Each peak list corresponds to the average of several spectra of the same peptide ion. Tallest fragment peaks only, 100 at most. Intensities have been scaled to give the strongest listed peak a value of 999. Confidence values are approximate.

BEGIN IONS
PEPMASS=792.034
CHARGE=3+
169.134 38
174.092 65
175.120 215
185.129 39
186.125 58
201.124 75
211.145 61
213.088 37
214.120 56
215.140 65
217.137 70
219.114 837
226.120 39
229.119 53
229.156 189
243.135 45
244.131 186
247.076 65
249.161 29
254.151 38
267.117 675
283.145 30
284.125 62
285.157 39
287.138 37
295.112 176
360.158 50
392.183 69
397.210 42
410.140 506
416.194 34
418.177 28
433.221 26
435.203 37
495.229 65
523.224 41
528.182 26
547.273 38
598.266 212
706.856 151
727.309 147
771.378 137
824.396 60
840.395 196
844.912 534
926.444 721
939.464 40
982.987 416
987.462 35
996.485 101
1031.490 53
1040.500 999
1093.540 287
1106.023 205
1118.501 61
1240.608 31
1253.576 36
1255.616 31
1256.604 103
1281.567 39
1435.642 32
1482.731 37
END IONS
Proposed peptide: YMDLYFERYPGVLEYMER
Conf.: 0.99
Modified residues: none
Cleavages seen: 16 of 17
Species: Escherichia coli
Order not fixed by the main ion series: M16-E17
Peak annotations:
y16++: 1040.500
y14++: 926.444
a2: 267.117
y13++: 844.912
b3: 410.140
y15++: 982.987
y9: 1093.540
y1: 175.120
y4: 598.266
y17++: 1106.023
y6: 840.395
b2: 295.112
y11++: 706.856
y5: 727.309
y12++: 771.378
y10: 1256.604
y8: 996.485
int DL-CO: 201.124
int DLY: 392.183
int MD: 247.076
int LE-CO: 215.140
a4: 495.229
b8: 1118.501
b13++: 824.396
y16-H2O++: 1031.490
int DL: 229.119
int MDL: 360.158
int LE: 243.135
b4: 523.224
y7: 939.464
b9: 1281.567
int PGV: 254.151
y9++: 547.273
y3: 435.203
y2-NH3: 287.138
a9: 1253.576
b11: 1435.642
y3-NH3: 418.177
int FER: 433.221

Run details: organism=Escherichia coli. Precursor fragmentation: HCD.